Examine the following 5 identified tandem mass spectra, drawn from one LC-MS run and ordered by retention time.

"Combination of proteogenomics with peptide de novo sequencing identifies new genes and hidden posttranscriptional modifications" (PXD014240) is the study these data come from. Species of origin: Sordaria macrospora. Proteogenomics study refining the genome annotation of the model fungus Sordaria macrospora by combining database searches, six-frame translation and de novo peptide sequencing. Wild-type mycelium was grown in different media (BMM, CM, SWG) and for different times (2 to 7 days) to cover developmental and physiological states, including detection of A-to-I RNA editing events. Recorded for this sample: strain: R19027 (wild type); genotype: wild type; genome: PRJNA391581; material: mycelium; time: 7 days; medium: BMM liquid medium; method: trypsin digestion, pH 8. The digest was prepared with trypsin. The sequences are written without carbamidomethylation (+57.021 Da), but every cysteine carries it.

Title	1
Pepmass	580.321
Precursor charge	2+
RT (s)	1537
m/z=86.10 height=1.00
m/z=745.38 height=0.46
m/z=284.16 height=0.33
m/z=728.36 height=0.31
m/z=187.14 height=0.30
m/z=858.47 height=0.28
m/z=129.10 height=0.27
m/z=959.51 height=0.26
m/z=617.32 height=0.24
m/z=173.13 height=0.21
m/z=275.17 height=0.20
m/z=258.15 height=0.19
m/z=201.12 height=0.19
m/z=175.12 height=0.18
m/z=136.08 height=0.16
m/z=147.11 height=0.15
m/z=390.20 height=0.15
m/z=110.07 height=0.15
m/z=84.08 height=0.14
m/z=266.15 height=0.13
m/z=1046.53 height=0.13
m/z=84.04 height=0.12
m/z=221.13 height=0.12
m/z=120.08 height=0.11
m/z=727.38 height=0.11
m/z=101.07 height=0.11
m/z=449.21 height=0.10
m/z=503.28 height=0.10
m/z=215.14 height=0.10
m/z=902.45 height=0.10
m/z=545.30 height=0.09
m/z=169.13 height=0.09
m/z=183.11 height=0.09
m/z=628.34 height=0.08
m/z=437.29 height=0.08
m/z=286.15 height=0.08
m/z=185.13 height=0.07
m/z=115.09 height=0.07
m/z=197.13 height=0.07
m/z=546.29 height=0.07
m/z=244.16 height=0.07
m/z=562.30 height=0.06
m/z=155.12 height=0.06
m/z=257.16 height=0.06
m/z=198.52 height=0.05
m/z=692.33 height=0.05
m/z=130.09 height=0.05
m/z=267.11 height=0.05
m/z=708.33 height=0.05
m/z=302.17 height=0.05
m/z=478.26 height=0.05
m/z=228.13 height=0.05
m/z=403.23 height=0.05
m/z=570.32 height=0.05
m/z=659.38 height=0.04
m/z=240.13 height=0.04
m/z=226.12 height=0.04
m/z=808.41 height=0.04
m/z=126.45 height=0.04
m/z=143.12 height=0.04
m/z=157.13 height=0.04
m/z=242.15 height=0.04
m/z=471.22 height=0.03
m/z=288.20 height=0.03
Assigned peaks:
m/z 147.11: y1 +K
m/z 275.17: y2 +Q
m/z 390.20: y3 +D
m/z 503.28: y4 +L
m/z 617.32: y5 +N
m/z 745.38: y6 +Q
m/z 858.47: y7 +I
m/z 959.51: y8 +T
m/z 1046.53: y9 +S
m/z 201.12: b2 +LS
m/z 302.17: b3 +T
m/z 129.10: y1-H2O
m/z 130.09: y1-NH3
m/z 257.16: y2-H2O
m/z 258.15: y2-NH3
m/z 727.38: y6-H2O
m/z 728.36: y6-NH3
m/z 183.11: b2-H2O
m/z 284.16: b3-H2O
m/z 173.13: a2
m/z 187.14: internal TI-CO
m/z 197.13: internal TI-H2O
m/z 215.14: internal TI
m/z 228.13: internal NL
m/z 242.15: internal IQ
m/z 471.22: internal QNLD
m/z 84.04: imm. Q-NH3
m/z 84.08: imm. K-NH3
m/z 86.10: imm. L/I
m/z 101.07: imm. Q
Best candidate: LSTIQNLDQK (confidence 99%)

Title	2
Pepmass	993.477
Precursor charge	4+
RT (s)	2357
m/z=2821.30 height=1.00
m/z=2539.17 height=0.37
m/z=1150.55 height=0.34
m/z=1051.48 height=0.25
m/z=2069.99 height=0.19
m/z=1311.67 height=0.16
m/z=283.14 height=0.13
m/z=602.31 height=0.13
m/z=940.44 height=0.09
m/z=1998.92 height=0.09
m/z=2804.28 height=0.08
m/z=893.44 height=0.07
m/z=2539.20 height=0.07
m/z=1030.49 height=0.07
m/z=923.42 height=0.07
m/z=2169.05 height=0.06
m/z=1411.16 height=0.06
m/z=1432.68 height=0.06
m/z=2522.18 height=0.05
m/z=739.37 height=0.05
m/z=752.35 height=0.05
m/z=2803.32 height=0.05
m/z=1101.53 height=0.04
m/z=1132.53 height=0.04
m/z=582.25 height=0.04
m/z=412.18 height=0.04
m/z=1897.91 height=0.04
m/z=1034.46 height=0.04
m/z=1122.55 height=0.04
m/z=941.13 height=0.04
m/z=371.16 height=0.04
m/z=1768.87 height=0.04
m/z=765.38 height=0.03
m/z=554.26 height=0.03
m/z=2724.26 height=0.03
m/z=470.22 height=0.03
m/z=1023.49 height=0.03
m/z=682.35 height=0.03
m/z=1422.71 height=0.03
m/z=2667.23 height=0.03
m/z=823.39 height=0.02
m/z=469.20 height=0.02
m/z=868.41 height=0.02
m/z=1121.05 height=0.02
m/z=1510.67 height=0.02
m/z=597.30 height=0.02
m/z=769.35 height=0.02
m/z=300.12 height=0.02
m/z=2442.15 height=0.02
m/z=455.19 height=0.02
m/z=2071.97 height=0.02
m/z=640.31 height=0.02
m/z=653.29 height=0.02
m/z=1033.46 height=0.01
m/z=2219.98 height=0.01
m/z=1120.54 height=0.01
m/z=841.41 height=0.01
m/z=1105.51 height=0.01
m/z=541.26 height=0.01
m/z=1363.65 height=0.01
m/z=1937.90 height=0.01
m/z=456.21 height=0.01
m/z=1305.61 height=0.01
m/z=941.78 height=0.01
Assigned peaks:
m/z 602.31: y6
m/z 765.38: y7 +Y
m/z 893.44: y9 +GA
m/z 1030.49: y10 +H
m/z 1101.53: y11 +A
m/z 1311.67: y13 +PI
m/z 841.41: y16²⁺ +NQQ
m/z 1768.87: y17 +S
m/z 1897.91: y18 +E
m/z 1998.92: y19 +T
m/z 2069.99: y20 +A
m/z 2169.05: y21 +V
m/z 1120.54: y22²⁺ +A
m/z 2442.15: y24 +SD
m/z 2539.20: y25 +P
m/z 1305.61: y26²⁺ +A
m/z 2667.23: y27 +G
m/z 2724.26: y28 +G
m/z 2821.30: y29 +P
m/z 1411.16: y29²⁺
m/z 941.13: y29³⁺
m/z 283.14: b3 +(+26)-AGQ
m/z 412.18: b4 +E
m/z 469.20: b5 +G
m/z 597.30: b6 +K
m/z 923.42: b9 +PND
m/z 1051.48: b10 +Q
m/z 1150.55: b11 +V
m/z 1432.68: b15
m/z 1422.71: y14-NH3
m/z 940.44: y18-H2O²⁺
m/z 2522.18: y25-NH3
m/z 2803.32: y29-H2O
m/z 2804.28: y29-NH3
m/z 1033.46: b10-H2O
m/z 1034.46: b10-NH3
m/z 1132.53: b11-H2O
m/z 1023.49: a10
m/z 1122.55: a11
m/z 300.12: internal PSD
m/z 371.16: internal APSD
m/z 455.19: internal PNDQ
m/z 456.21: internal PGTAE
m/z 470.22: internal PSDAV
m/z 541.26: internal PSDAVA
m/z 554.26: internal PNDQV
m/z 1121.05: y22²⁺ 13C
Best candidate: (+26)-AGQEGKPNDQVPGGAPSDAVATESNQQPIAHGAYPGTAEK (confidence 90%)

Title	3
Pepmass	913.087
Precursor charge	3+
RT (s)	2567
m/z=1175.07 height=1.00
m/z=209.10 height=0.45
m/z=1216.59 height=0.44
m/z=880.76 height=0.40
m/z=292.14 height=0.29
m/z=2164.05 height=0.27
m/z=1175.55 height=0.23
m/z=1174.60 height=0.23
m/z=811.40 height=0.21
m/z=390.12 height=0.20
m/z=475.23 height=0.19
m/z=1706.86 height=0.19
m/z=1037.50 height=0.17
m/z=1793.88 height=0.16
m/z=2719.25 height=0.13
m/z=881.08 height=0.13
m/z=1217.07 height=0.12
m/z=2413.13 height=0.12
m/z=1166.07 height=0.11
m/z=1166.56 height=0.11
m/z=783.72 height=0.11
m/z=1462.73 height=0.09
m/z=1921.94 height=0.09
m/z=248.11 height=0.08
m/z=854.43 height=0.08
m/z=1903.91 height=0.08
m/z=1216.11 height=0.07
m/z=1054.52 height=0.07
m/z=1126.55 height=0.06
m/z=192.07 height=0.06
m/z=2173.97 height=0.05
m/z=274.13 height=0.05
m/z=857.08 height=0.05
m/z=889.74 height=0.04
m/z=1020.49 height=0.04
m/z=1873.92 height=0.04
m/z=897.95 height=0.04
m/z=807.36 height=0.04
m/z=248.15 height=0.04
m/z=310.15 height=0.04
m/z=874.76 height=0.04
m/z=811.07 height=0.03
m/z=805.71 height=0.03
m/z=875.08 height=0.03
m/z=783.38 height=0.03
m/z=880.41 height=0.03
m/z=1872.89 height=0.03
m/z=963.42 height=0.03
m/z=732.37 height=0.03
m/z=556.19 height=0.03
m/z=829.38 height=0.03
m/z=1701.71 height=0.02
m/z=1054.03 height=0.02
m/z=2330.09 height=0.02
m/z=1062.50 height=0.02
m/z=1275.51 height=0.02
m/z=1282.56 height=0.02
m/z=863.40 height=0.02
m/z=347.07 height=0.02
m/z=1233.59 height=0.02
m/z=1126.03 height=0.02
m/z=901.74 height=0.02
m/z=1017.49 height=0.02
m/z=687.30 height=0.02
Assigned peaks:
m/z 475.23: y4
m/z 687.30: y6 +PD
m/z 1037.50: y9 +PPR
m/z 1462.73: y13
m/z 1706.86: y15 +PF
m/z 1793.88: y16 +S
m/z 1921.94: y17 +Q
m/z 1054.03: y19²⁺ +GQ
m/z 2164.05: y20 +G
m/z 1126.03: y21²⁺ +S
m/z 209.10: b2 +AH
m/z 390.12: b3 +T(ph)
m/z 1275.51: b12
m/z 1020.49: y9-NH3
m/z 1903.91: y17-H2O
m/z 2330.09: y22-H2O
m/z 1166.07: y22-NH3²⁺
m/z 1216.11: y23-H3PO4²⁺
m/z 292.14: b3-H3PO4
m/z 556.19: b5-H2O
m/z 880.41: p-H3PO4³⁺
Best candidate: AHT(ph)PSGGQQSPFPSQLPPRPDANDR (confidence 98%)

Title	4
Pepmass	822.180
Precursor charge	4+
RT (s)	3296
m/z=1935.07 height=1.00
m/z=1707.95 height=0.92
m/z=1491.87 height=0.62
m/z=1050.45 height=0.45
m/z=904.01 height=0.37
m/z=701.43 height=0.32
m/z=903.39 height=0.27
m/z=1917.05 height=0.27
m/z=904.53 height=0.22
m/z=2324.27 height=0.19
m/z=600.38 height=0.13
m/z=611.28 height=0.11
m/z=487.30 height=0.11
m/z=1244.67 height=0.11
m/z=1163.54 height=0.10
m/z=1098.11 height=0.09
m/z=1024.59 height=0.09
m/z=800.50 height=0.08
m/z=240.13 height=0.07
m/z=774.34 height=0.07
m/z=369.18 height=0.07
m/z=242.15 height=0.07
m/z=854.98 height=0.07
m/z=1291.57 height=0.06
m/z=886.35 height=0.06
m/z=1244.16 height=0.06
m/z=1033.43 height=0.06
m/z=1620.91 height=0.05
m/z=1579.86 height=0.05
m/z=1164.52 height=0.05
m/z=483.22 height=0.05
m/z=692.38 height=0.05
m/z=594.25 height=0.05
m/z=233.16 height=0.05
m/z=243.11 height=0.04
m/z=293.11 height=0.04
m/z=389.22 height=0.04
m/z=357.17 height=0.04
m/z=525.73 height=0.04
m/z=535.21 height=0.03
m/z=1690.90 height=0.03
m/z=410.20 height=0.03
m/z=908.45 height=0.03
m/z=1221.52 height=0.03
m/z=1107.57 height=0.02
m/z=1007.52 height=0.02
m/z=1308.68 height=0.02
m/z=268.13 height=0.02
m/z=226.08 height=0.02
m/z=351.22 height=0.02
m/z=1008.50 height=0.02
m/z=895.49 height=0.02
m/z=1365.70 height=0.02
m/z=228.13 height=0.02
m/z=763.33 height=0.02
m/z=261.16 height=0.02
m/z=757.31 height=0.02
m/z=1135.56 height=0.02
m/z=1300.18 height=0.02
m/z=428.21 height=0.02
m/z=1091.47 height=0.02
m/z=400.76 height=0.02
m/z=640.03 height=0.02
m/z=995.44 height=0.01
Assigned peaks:
m/z 487.30: y4
m/z 600.38: y5 +L
m/z 701.43: y6 +T
m/z 351.22: y6²⁺
m/z 800.50: y7 +V
m/z 400.76: y7²⁺
m/z 1491.87: y14
m/z 1620.91: y15 +E
m/z 1707.95: y16 +S
m/z 904.01: y17²⁺ +V
m/z 1935.07: y18 +Q
m/z 1024.59: y19²⁺ +I
m/z 1098.11: y20²⁺ +F
m/z 2324.27: y21 +E
m/z 1244.16: y22²⁺ +Y
m/z 357.17: b4
m/z 428.21: b5 +A
m/z 1091.47: b10
m/z 1690.90: y16-NH3
m/z 895.49: y17-NH3²⁺
m/z 1917.05: y18-H2O
m/z 268.13: b3-H2O
m/z 410.20: b5-H2O
m/z 1221.52: b11-NH3
m/z 228.13: internal QV
m/z 233.16: internal FI-CO
m/z 240.13: internal PAA
m/z 242.15: internal IQ
m/z 243.11: internal NQ
m/z 261.16: internal FI
m/z 293.11: internal YE
m/z 369.18: internal PAAE
m/z 389.22: internal FIQ
m/z 483.22: internal PAAEN
m/z 535.21: internal ENQY
m/z 611.28: internal PAAENQ
m/z 1244.67: y22²⁺ 13C
Best candidate: STPAAENQYEFIQVSEPRPGVGQVTLSRPK (confidence 99%)

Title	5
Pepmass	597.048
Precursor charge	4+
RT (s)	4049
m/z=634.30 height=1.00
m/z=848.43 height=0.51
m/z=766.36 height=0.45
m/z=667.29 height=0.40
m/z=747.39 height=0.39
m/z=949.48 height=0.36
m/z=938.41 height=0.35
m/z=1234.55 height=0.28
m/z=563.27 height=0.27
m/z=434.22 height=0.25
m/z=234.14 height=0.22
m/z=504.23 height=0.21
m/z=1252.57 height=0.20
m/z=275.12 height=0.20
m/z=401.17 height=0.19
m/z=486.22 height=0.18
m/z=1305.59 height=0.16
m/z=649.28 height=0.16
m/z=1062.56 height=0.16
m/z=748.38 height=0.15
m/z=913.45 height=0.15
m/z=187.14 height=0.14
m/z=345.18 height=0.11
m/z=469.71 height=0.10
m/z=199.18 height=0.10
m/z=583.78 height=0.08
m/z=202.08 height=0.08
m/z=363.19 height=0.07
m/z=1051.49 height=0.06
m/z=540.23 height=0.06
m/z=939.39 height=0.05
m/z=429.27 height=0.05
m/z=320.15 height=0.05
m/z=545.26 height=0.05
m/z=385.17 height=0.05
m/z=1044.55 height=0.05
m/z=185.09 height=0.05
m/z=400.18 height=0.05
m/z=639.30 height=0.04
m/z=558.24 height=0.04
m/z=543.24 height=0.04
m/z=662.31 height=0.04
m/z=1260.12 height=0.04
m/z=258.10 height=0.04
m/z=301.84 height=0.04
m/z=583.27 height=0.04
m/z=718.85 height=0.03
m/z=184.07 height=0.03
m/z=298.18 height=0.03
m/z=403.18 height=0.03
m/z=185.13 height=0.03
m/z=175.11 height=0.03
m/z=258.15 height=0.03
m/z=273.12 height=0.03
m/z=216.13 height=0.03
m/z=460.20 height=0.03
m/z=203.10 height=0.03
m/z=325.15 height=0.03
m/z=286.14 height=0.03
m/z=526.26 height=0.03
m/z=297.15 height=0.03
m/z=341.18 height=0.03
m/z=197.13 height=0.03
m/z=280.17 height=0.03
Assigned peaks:
m/z 234.14: y2 +SK
m/z 363.19: y3 +E
m/z 434.22: y4 +A
m/z 563.27: y5 +E
m/z 634.30: y6 +A
m/z 747.39: y7 +I
m/z 848.43: y8 +T
m/z 949.48: y9 +T
m/z 1062.56: y10 +L
m/z 275.12: b2 +HH
m/z 504.23: b4 +QT
m/z 667.29: b5 +Y
m/z 766.36: b6 +V
m/z 938.41: b8 +N(deam)G
m/z 469.71: b8²⁺
m/z 1051.49: b9 +L
m/z 526.26: b9²⁺
m/z 583.27: b10²⁺ +N
m/z 1252.57: b11 +S
m/z 662.31: b12²⁺ +A
m/z 718.85: b13²⁺ +L
m/z 216.13: y2-H2O
m/z 345.18: y3-H2O
m/z 545.26: y5-H2O
m/z 1044.55: y10-H2O
m/z 385.17: b3-H2O
m/z 486.22: b4-H2O
m/z 649.28: b5-H2O
m/z 325.15: b5-H2O²⁺
m/z 1234.55: b11-H2O
m/z 1305.59: b12-H2O
m/z 639.30: a5
m/z 175.11: internal TT-CO
m/z 184.07: internal NS-H2O
m/z 185.09: internal TT-H2O
m/z 185.13: internal AL
m/z 202.08: internal NS
m/z 203.10: internal TT
m/z 273.12: internal NSA
m/z 286.14: internal N(deam)GL
m/z 400.18: internal N(deam)GLN
m/z 429.27: internal LTTI
Best candidate: HHQTYVN(deam)GLNSALTTIAEAESK (confidence 95%)